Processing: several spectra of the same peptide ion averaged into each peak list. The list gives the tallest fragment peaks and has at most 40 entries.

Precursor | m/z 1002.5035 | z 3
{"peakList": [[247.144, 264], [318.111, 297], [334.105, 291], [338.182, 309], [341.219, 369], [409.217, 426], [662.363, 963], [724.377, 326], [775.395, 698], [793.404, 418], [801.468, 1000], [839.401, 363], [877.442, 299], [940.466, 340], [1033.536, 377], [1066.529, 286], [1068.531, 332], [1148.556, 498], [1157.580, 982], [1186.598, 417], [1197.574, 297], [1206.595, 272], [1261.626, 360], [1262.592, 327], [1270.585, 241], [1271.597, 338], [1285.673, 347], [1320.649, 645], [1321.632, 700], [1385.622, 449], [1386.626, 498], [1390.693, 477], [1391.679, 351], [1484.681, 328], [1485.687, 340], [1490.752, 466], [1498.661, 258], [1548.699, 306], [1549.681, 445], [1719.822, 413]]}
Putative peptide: RILLSSMPGC[+58.0055]AVTEVEIDGVLHEYSTK (confidence 0.90)
Mods: carboxymethylation on C10 | Chemical formula: C130H213N33O44S2 | Bond coverage: 7 of 26 | Source protein: DNA-directed RNA polymerase subunit alpha (rpoA, P0A7Z4) | Protein positions: 45-71 | Protein's organism: Escherichia coli | Order not shown by the fragments: R1-M7, P8-V12, T13-V15, G19-V20, L21-K27
Fragment matches:
801.47 b7
877.44 y7
1033.54 y9
1148.56 y10
1261.63 y11
1390.69 y12
1391.68 y12 13C
1719.82 y15

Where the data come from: Biological source: Escherichia coli. The data were collected using HCD fragmentation.